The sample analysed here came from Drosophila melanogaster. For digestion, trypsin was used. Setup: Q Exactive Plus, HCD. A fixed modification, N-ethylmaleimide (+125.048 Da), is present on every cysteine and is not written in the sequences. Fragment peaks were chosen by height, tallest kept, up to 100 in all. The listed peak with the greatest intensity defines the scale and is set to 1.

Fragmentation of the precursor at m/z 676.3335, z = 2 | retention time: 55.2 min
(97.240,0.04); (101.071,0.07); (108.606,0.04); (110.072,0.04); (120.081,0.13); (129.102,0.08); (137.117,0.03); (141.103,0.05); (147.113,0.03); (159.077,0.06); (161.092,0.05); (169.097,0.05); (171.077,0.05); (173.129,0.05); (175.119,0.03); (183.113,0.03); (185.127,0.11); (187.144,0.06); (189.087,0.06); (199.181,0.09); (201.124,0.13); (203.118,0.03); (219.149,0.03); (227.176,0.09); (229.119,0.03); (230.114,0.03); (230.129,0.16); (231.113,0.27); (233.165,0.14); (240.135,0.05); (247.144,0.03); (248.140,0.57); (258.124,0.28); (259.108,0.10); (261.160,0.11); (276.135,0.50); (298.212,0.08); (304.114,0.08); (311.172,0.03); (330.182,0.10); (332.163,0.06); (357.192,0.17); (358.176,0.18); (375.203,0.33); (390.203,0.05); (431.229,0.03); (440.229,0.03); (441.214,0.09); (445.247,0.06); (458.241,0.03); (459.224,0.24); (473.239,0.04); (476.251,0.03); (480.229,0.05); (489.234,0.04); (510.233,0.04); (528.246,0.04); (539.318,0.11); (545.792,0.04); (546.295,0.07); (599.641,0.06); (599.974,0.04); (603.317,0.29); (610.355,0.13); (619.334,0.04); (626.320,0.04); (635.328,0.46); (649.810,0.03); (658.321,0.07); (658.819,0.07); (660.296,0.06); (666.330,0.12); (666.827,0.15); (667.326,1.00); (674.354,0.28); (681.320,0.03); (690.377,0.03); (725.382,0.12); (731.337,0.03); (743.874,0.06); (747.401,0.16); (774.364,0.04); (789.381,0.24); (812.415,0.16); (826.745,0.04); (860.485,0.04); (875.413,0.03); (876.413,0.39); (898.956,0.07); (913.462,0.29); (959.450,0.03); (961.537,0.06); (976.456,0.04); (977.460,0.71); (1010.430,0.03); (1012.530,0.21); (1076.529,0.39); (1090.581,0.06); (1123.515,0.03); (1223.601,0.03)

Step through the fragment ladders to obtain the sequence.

The precursor ion (m/z 676.3335, charge 2+) has a neutral mass of 1350.652 Da.

Beginning at water plus a proton (19.018), read the y ions from the C-terminus:
y1 185.127: +166.109 = R(+10.01)
y2 332.163: +147.036 = M(+15.99)
y3 445.247: +113.084 = L/I
y4 546.295: +101.048 = T
y5 603.317: +57.022 = G
y6 674.354: +71.037 = A
y7 789.381: +115.027 = D
y8 876.413: +87.032 = S
y9 977.460: +101.047 = T
y10 1076.529: +99.069 = V
y11 1223.601: +147.072 = F
Between the last y ion and the whole peptide (MH+): 128.06 = Q

The b ladder begins at 1.007 (a proton) and is read from the N-terminus:
b2 276.135: +275.128 = possibly F + Q, or K + M(+15.99) (order not shown)
b3 375.203: +99.068 = V
b4 476.251: +101.048 = T

Answer: the peptide is QFVTSDAGTIM[Oxidation]R[Label:13C(6)15N(4)], with calculated mass 1350.648 Da. The steps do not tell L from I, so the letters chosen there are not shown by the ladders.

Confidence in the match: 0.99
Fragment assignments:
101.071	a(1)
120.081	immonium F
159.077	int. GT
161.092	int. TS-CO
171.077	int. TS-H2O
173.129	int. VT-CO
183.113	int. VT-H2O
185.127	y(1)
189.087	int. TS
201.124	int. VT
219.149	int. FV-CO
230.114	int. AGT
247.144	int. FV
248.140	a(2)
258.124	b(2)-H2O
259.108	b(2)-NH3
276.135	b(2)
304.114	int. TSD
332.163	y(2)
357.192	b(3)-H2O
358.176	b(3)-NH3
375.203	b(3)
445.247	y(3)
458.241	b(4)-H2O
459.224	b(4)-NH3
476.251	b(4)
480.229	y(9)-H2O++
489.234	y(9)++
539.318	y(5)-CH4SO
546.295	y(4)
603.317	y(5)
610.355	y(6)-CH4SO
660.296	b(6)-H2O
667.326	prec-H2O++
674.354	y(6)
725.382	y(7)-CH4SO
731.337	b(7)-H2O
789.381	y(7)
812.415	y(8)-CH4SO
876.413	y(8)
913.462	y(9)-CH4SO
959.450	y(9)-H2O
977.460	y(9)
1012.530	y(10)-CH4SO
1076.529	y(10)
1223.601	y(11)